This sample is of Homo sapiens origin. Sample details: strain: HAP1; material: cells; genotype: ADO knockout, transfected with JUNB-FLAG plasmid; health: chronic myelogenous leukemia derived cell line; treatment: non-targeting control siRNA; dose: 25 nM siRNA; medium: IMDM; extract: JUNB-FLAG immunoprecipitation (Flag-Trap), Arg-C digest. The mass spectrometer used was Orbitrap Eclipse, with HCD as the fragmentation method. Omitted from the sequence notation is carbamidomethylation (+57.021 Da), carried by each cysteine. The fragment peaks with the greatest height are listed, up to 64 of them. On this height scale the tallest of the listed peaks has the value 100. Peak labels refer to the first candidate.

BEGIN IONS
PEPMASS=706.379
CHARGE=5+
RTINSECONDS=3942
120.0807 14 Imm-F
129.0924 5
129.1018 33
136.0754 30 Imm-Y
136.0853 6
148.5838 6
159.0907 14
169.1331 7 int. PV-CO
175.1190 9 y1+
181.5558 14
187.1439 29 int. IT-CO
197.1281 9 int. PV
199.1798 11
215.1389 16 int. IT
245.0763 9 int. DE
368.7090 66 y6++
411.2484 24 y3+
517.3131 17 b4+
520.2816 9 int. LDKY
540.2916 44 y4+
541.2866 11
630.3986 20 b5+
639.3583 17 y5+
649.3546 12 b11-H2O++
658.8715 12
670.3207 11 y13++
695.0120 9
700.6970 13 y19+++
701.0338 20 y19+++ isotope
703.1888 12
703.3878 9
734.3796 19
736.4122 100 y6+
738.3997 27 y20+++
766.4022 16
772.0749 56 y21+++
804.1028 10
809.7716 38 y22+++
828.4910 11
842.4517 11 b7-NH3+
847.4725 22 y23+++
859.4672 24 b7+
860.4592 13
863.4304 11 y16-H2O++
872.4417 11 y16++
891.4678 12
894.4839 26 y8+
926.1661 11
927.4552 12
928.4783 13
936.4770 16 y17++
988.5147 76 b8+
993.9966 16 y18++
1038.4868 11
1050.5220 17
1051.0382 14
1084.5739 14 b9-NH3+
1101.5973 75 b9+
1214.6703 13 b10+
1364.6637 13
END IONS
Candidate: KFQILNDEIITILDKYLKSGDGEGTPVEHVR - near certain
Modified residues: none; Molecular formula: C158H255N41O50; Explained intensity: 74%; Bonds covered: 18 of 30; Measured neutral mass: 3526.859 Da; Residues the ladder does not order: K1-I4, N6-D7, Y16-K18, S19-E23, G24-T25, H29-V30